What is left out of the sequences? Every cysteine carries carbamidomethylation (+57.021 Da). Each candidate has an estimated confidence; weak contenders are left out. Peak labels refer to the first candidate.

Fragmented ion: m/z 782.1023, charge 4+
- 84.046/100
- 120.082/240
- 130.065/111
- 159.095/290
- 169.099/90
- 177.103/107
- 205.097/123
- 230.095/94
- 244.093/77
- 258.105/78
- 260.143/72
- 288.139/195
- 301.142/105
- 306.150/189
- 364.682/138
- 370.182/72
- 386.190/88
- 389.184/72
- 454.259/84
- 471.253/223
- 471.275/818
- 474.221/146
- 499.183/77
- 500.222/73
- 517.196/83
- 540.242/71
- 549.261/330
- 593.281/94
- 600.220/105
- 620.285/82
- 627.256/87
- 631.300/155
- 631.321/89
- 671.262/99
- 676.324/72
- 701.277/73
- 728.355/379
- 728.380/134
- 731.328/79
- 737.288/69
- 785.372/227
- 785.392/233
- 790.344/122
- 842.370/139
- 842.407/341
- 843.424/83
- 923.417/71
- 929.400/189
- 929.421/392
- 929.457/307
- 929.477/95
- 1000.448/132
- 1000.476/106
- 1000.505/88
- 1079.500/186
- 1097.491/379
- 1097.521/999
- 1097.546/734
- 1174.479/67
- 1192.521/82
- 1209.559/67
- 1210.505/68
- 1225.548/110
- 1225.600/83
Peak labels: 471.275 [y4] | 631.300 [y5] | 728.355 [y6] | 364.682 [y6(2+)] | 785.372 [y7] | 842.407 [y8] | 929.421 [y9] | 1000.476 [y10] | 1097.521 [y11] | 549.261 [y11(2+)] | 1225.600 [y12] | 205.097 [b2] | 306.150 [b3] | 593.281 [b5] | 1210.505 [b11] | 1079.500 [y11-18] | 790.344 [y15-17(2+)] | 1000.448 [y19-17(2+)] | 288.139 [b3-18] | 474.221 [b4-18] | 676.324 [b6-18] | 1192.521 [b11-18] | 177.103 [a2] | 169.099 [internal-PA] | 244.093 [internal-DQ] | 389.184 [internal-TWT] | 84.046 [imm(Q-17)] | 120.082 [imm(F)] | 159.095 [imm(W)]
First choice: GFTWTTGDQDTAFTNWAQPASGGPCPAQR
Conf.: 0.90
Modified residues: only the fixed ones
Mass error: +2.2 ppm
Share of listed intensity explained: 58%
Species: Homo sapiens
Residues whose order the peaks leave open: G1-F2, W4-T5, T6-T11, A12-A17, P26-R29

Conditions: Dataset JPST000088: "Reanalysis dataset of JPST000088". Species of origin: Homo sapiens. Raw data were re-searched with three search engines and a combined score under target-decoy FDR control. Runs are repeated analyses of the same fibroblast line, with no experimental groups. The peptides come from proteins digested with trypsin. Instrument used: TripleTOF 5600.